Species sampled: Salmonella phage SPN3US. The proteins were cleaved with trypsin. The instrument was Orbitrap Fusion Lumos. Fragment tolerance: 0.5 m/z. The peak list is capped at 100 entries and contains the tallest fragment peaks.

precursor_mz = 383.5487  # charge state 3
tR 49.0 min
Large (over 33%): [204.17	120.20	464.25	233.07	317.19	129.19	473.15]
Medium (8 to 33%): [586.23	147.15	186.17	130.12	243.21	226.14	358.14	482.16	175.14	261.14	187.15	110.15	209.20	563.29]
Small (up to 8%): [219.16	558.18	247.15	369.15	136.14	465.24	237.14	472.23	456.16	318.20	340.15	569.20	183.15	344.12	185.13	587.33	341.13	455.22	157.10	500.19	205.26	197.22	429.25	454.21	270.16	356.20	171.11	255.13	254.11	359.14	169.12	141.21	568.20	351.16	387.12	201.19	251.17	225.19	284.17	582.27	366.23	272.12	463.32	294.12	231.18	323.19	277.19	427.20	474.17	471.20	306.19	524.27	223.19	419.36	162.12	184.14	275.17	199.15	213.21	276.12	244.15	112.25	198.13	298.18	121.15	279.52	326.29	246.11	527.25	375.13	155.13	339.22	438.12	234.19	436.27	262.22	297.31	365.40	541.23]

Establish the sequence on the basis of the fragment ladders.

For precursor m/z 383.5487 and charge 3+: neutral mass 1147.624 Da.

For the y series, read from the C-terminus and start from water plus a proton (19.018):
y1 147.15: +128.13 = K/Q
y2 204.17: +57.02 = G
y3 317.19: +113.02 = L/I
y4 464.25: +147.06 = F
y5 563.29: +99.04 = V
MH+ minus the last y ion: 585.34 = unidentified residues

Series: b; read from: N-terminus; start: a proton (1.007):
b2 243.21: +242.20 = a gap that may be E + L/I, or K/Q + N (this step gives no order)
b3 358.14: +114.93 = D
b4 473.15: +115.01 = D
b5 586.23: +113.08 = L/I

The steps fix (242.20 Da)DDLVFLG(K/Q), where a mass stands for residues that they leave open. Mass does not tell L from I, so L stands for either.

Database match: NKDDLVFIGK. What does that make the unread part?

The gap of 242.20 is NK, calculated 242.138.
The peptide's calculated mass is 1147.624 Da.

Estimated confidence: very strong, 99%
Annotated peaks: 120.20 [immonium F], 147.15 [y1+], 186.17 [y2-H2O+], 204.17 [y2+], 226.14 [b2-NH3+], 243.21 [b2+], 317.19 [y3+], 358.14 [b3+], 464.25 [y4+], 465.24 [y4+ M+1], 473.15 [b4+], 474.17 [b4+ M+1], 563.29 [y5+], 586.23 [b5+], 587.33 [b5+ M+1]